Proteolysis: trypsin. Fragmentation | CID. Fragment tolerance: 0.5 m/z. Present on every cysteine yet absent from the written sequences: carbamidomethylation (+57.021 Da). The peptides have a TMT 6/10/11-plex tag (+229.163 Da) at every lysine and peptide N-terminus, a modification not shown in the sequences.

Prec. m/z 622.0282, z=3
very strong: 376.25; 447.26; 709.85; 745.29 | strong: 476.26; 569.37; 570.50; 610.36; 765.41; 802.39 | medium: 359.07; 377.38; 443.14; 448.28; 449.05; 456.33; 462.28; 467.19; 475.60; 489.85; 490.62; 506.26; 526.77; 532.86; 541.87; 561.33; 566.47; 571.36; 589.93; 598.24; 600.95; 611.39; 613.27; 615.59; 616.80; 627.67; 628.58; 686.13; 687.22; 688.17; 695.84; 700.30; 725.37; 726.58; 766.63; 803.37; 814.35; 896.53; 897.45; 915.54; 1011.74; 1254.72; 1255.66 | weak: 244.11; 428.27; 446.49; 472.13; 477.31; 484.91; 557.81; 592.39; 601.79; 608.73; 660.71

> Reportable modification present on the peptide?
No, none.

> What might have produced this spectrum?
LLLPVMDQDYAK
Probability correct: 0.99

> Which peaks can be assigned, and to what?
376.25 y1; 447.26 y2; 610.36 y3; 725.37 y4; 484.91 y6^2+; 456.33 b2; 569.37 b3; 765.41 b5; 896.53 b6; 506.26 b7^2+; 1254.72 b9; 627.67 b9^2+; 709.85 b10^2+; 745.29 b11^2+; 592.39 y3-18; 695.84 y10-18^2+; 561.33 b8-18^2+; 700.30 b10-18^2+; 428.27 a2; 377.38 y1 isotope; 448.28 y2 isotope; 611.39 y3 isotope; 897.45 b6 isotope

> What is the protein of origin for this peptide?
ER membrane protein complex subunit 1 (EMC1, Q8N766), residues 627 to 638.